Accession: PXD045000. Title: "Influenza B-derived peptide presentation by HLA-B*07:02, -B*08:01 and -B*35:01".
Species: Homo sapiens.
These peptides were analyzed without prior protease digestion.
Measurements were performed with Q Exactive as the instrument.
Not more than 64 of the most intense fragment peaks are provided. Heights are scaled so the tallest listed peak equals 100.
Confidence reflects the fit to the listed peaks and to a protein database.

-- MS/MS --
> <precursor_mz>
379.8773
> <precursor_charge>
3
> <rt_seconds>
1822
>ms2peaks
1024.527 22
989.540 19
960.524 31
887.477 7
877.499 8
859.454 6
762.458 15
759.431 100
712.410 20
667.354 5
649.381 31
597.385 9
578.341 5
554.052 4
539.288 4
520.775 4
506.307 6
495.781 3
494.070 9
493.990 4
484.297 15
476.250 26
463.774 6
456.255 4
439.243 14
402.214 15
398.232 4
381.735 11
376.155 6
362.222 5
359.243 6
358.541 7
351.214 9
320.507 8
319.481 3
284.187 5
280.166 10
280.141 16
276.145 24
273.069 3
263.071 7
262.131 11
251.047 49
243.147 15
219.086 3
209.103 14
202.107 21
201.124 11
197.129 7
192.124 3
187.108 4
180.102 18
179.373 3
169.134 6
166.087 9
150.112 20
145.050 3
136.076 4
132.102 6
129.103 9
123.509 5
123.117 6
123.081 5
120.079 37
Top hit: LM(ox)DLARQKF
How sure: high, 99%
Close rivals: none in contention
Source protein: Dehydrodolichyl diphosphate synthase complex subunit DHDDS (DHDDS, Q86SQ9)
Order not shown by the fragments: R6-K8
What each peak is:
- 120.079: Imm-F
- 649.381: y5
- 960.524: y8-CH4SO
- 1024.527: y8
- 484.297: internal-ARQK
- 762.458: y6
- 439.243: y7²⁺
- 381.735: y6²⁺
- 166.087: y1
- 877.499: y7
- 197.129: b2-CH4SO
- 358.541: prec-CH4SO³⁺
- 376.155: b3
- 578.341: y4
- 456.255: internal-DLAR